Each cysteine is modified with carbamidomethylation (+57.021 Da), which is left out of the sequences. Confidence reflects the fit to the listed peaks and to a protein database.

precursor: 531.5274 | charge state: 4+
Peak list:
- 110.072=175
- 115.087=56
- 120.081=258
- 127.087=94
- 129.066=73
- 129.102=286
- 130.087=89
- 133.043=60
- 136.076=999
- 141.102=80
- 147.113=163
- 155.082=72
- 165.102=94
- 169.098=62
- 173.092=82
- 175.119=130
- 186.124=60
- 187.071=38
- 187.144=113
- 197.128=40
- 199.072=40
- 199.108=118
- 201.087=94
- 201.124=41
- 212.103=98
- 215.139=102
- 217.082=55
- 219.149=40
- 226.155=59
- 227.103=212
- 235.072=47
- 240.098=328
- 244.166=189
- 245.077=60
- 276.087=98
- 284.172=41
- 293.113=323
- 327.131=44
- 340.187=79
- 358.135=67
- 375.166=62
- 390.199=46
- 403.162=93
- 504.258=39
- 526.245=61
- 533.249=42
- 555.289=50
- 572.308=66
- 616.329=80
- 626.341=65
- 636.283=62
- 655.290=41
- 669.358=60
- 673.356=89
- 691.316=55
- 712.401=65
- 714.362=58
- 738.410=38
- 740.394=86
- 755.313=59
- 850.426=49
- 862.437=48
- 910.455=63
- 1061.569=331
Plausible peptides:
* KKEEPQPELADEIDEKPK, 90%
Elemental formula: C92H151N23O34
Calculated monoisotopic mass: 2122.0794 Da
Precursor mass error: +0.5 ppm
Cleavages seen: 5 of 17
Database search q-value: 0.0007
Source protein: Elongation factor 1-gamma (LOC113496222, A0A7E5VSE4)
Location: 245-262
Organism: Trichoplusia ni
Observed mass: 2122.080 Da
Residues whose order the peaks leave open: E3-Q6, P7-I13, D14-K16
Assigned peaks: 1061.569 is b9-H2O, 129.102 is b2++, 244.166 is y2, 147.113 is y1, 130.087 is y1-NH3, 740.394 is b6, 616.329 is y5, 712.401 is a6, 226.155 is y2-H2O

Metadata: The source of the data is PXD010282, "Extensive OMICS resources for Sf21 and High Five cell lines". Species listed for the study: Spodoptera frugiperda and Trichoplusia ni. The sample was digested using trypsin. Where isotope peaks gave a fragment's charge, it was converted to its singly charged m/z.